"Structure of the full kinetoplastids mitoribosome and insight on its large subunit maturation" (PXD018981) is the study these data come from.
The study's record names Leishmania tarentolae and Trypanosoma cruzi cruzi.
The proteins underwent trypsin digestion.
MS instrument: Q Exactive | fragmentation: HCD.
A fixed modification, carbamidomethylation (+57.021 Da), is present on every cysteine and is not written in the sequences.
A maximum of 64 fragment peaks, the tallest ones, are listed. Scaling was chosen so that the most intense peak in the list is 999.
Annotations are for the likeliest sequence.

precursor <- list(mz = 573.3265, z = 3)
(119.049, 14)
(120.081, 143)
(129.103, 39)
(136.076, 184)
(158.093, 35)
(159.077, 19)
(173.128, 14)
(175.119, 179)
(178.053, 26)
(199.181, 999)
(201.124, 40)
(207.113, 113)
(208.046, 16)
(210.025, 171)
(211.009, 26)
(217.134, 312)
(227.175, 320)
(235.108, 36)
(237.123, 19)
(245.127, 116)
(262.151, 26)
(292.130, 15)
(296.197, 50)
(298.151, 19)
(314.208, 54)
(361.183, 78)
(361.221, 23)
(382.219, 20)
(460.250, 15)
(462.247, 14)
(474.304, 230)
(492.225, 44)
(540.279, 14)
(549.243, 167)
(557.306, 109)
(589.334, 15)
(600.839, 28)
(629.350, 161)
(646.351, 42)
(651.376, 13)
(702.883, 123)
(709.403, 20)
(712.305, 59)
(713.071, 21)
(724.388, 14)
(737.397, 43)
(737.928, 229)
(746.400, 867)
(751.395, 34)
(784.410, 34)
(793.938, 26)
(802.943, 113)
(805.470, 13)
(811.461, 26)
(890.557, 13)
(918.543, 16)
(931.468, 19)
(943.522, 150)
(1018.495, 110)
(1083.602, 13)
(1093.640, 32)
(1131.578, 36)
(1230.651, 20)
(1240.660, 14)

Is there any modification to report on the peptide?
No modifications to list.

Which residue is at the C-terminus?
R, arginine.

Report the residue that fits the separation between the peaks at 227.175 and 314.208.
A residue mass of 87.032, that of serine (S), matches the observed gap of 87.033.

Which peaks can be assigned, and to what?
175.12 y1, 262.15 y2, 361.22 y3, 474.30 y4, 589.33 y5, 646.35 y6, 943.52 y9, 600.84 y11²⁺, 629.35 y12²⁺, 702.88 y13²⁺, 746.40 y14²⁺, 802.94 y15²⁺, 227.18 b2, 314.21 b3, 158.09 y1-NH3, 245.13 y2-NH3, 1240.66 y12-NH3, 737.40 y14-H2O²⁺, 793.94 y15-H2O²⁺, 296.20 b3-H2O, 199.18 a2, 159.08 int GT, 173.13 int LS-CO, 201.12 int LS, 207.11 int SF-CO, 235.11 int SF, 292.13 int SFG, 462.25 int FGTR, 120.08 immonium F

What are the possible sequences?
1. LLSFGTRPVTGDLVSR | 99%

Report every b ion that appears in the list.
b2 and b3.

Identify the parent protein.
TRUD domain-containing protein (LtaPh_1112700, A0A640KAZ6, Leishmania tarentolae), residues 410 to 425.

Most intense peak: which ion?
The peak at m/z 199.181 is assigned to a2, which represents the first 2 residues (LL), charge 1+, minus CO.